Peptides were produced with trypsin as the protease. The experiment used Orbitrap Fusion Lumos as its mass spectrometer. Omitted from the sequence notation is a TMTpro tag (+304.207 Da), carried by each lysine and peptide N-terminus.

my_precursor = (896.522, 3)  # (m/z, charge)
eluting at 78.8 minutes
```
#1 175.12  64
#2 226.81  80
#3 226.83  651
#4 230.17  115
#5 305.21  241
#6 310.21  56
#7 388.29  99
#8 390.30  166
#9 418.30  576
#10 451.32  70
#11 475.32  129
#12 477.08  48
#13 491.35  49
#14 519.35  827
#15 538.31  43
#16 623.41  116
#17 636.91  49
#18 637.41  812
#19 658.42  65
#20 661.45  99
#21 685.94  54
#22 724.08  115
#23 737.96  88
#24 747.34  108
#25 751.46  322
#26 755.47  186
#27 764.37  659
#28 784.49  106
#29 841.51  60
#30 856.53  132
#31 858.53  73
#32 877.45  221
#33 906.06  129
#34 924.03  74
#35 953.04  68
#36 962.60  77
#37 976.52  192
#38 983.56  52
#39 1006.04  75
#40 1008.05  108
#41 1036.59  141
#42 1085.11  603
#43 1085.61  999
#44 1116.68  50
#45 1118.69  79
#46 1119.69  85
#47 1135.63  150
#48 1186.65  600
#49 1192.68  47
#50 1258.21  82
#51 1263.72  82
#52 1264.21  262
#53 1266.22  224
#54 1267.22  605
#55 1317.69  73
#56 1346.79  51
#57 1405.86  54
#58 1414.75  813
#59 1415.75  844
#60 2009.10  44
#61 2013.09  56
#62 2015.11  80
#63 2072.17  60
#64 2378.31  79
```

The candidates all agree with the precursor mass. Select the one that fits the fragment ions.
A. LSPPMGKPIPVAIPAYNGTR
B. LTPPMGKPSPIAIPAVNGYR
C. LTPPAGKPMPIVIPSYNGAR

C fits best. Matched b and y ions per candidate: 3 for A, 7 for B and 22 for C.

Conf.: 99%
Assignments:
mz,ion
175.12,y1
305.21,intact tag
310.21,internal PIV
390.30,a1
418.30,b1
491.35,a2
519.35,b2
538.31,internal PMPIV
637.41,b7^2
658.42,internal PAGK
685.94,b8^2
747.34,y7-17
751.46,b9^2
755.47,internal PPAGK
764.37,y7
784.49,b5
841.51,b6
856.53,b11^2
877.45,y8
906.06,b12^2
924.03,y14^2
962.60,b13^2
976.52,y9
1036.59,y17^2
1085.11,y18^2
1085.61,y18^2+i
1135.63,y19^2
1186.65,y11
1317.69,y12
1414.75,y13
1415.75,y13+i
2072.17,y17